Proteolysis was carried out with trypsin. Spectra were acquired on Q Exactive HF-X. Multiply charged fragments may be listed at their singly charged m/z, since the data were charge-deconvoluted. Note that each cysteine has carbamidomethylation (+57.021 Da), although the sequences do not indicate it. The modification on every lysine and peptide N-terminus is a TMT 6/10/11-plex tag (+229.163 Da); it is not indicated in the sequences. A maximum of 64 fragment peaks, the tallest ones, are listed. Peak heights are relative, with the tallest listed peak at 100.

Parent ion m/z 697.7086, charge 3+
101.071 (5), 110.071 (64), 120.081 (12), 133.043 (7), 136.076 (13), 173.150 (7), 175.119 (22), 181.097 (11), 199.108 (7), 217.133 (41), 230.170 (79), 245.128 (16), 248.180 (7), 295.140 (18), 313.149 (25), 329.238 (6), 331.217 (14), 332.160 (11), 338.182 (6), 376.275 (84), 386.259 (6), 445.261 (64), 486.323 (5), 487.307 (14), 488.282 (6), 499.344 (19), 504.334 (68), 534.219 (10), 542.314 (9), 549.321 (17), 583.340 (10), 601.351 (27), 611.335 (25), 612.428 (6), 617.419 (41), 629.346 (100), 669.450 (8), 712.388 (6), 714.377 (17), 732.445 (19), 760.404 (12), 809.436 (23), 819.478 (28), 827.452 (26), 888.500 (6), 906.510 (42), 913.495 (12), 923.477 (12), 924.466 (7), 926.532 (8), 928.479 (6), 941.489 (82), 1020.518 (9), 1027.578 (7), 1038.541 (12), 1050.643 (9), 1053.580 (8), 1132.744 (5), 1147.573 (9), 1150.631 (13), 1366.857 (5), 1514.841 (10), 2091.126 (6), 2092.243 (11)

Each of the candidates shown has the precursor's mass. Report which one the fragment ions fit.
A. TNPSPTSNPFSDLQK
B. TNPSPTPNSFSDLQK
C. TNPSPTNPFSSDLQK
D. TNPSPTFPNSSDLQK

The answer is C, TNPSPTNPFSSDLQK.

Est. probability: 99%
Fragment assignments: 101.071 is imm(Q) | 120.081 is imm(F) | 181.097 is int PT-H2O | 199.108 is int PT | 217.133 is int PF-CO | 230.170 is whole tag | 245.128 is int PF | 295.140 is int PTN-H2O | 313.149 is int PTN | 331.217 is b1+ | 332.160 is int PFS | 376.275 is y1+ | 445.261 is b2+ | 486.323 is y2-H2O+ | 487.307 is y2-NH3+ | 504.334 is y2+ | 534.219 is int PFSSD | 542.314 is b3+ | 601.351 is a4+ | 611.335 is b4-H2O+ | 617.419 is y3+ | 629.346 is b4+ | 732.445 is y4+ | 809.436 is b6-H2O+ | 819.478 is y5+ | 827.452 is b6+ | 888.500 is y6-H2O+ | 906.510 is y6+ | 913.495 is a7+ | 923.477 is b7-H2O+ | 924.466 is b7-NH3+ | 941.489 is b7+ | 1038.541 is b8+ | 1053.580 is y7+ | 1150.631 is y8+ | 2091.126 is prec+